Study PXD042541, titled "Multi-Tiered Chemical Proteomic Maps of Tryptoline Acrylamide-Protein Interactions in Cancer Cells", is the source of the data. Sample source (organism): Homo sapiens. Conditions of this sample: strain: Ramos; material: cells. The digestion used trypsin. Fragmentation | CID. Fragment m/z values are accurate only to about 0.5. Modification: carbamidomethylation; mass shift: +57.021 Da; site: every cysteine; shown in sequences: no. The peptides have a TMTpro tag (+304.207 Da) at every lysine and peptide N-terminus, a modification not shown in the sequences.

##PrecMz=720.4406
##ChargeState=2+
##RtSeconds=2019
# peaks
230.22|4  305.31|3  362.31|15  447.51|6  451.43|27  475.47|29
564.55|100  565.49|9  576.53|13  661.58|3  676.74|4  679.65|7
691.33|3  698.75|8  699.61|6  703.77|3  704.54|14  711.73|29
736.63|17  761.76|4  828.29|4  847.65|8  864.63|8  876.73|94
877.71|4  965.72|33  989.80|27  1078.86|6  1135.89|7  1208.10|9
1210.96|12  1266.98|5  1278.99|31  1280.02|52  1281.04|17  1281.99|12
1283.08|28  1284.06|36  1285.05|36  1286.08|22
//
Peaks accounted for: {"b1": 362.31, "a2": 447.51, "y1": 451.43, "b2": 475.47, "y2": 564.55, "y2 13C": 565.49, "b3": 576.53, "y3-H2O": 661.58, "y3": 679.65, "b4": 704.54, "prec-H2O^2": 711.73, "y4": 736.63, "b5": 761.76, "y5-NH3": 847.65, "y5": 864.63, "b6": 876.73, "b6 13C": 877.71, "y6": 965.72, "b7": 989.80, "y7": 1078.86}
Top candidate: GITQGDLK
Confidence: almost certain
Could also be: none close
Molecular formula: C51[13C]14H112N12[15N]4O19
Precursor mass error: +1.8 ppm
Matched intensity: 60%
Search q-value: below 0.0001
Taxon: Homo sapiens
Measured neutral mass: 1438.867 Da
Order taken from the database: none